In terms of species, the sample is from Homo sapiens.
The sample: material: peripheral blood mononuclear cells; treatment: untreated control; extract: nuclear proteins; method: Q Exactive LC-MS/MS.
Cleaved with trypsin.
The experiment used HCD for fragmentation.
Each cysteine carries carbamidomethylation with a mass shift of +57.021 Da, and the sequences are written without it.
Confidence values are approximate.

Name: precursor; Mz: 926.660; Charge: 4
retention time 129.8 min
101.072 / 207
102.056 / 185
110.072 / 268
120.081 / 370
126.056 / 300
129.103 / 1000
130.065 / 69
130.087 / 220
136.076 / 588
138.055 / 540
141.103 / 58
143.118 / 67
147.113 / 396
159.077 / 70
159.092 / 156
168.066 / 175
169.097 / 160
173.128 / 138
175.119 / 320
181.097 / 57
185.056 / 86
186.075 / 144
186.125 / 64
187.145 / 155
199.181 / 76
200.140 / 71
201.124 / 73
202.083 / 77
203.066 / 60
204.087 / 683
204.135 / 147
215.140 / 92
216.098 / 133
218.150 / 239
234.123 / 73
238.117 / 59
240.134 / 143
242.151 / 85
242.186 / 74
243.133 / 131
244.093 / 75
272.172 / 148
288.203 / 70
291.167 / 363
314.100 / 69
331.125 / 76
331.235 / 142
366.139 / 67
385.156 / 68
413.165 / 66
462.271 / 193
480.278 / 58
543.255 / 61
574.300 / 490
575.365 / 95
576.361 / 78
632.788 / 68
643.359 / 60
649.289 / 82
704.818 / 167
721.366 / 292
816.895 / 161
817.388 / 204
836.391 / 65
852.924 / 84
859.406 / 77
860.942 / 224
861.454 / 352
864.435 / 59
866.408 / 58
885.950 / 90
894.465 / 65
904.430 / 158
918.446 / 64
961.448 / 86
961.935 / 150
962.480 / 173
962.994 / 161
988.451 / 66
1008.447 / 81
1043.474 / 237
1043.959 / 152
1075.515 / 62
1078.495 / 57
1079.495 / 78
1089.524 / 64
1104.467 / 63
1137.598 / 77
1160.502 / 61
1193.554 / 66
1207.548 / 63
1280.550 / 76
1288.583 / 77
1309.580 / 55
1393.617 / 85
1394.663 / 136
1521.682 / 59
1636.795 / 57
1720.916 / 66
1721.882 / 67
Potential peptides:
1) IKQCLEDSDAGASNEYDSSPAAWN[Deamidated]KEDFPWSGK, strong, 90%
Theoretical neutral mass: 3702.6057 Da; Explained intensity: 40%; Bond coverage: 13 of 32; Protein: ATP-dependent DNA helicase Q1 (RECQL, P46063); Residues: 46-78; Species: Homo sapiens; Neutral mass: 3702.611 Da; Residues the ladder does not order: I1-K2, Q3-L5, E6-A12, S13-E15, P20-E26, P29-W30
Marked peaks:
101.072,imm(Q)
102.056,imm(E)
120.081,imm(F)
129.103,y1-H2O
130.087,y1-NH3
136.076,imm(Y)
147.113,y1
159.092,imm(W)
186.125,y2-H2O
204.135,y2
216.098,internal-GAS
240.134,internal-PAA
242.186,b2
244.093,internal-DAG
291.167,y3
331.125,internal-SNE
574.300,y5
643.359,b5
721.366,y6
817.388,y14²⁺
836.391,y7
904.430,y16²⁺
961.935,y17²⁺
1043.474,y18²⁺
1075.515,y9-H2O
1288.583,b12